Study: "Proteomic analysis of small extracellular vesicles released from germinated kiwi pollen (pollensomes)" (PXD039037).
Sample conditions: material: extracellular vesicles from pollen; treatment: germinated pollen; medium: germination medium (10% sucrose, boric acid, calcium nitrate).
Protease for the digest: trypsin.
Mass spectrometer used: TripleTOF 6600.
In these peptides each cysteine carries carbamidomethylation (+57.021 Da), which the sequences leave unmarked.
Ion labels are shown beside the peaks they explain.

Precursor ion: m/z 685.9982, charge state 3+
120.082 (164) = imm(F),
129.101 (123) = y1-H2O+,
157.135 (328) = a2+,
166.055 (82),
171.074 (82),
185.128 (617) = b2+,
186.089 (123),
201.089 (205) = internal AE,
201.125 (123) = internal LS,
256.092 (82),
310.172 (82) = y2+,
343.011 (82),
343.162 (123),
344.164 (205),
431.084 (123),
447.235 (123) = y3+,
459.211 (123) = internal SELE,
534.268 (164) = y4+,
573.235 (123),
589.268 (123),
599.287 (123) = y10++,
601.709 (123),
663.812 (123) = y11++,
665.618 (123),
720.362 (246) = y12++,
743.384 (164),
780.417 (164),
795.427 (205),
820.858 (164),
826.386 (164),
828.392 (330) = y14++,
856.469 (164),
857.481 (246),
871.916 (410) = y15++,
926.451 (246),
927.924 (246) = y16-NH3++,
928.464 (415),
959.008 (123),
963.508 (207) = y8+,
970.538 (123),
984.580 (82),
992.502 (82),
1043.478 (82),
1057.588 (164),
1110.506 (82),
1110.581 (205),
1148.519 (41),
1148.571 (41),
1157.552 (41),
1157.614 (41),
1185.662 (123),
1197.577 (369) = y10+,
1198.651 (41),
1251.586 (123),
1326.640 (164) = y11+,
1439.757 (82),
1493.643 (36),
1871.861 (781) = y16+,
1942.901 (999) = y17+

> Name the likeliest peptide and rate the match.
1. IAESSELESFTSQLSHYK	almost certain, 99%

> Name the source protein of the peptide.
Phospholipase A-2-activating protein (CEY00_Acc07017, A0A2R6RHB7), residues 299 to 316.

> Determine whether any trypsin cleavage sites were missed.
Zero missed sites.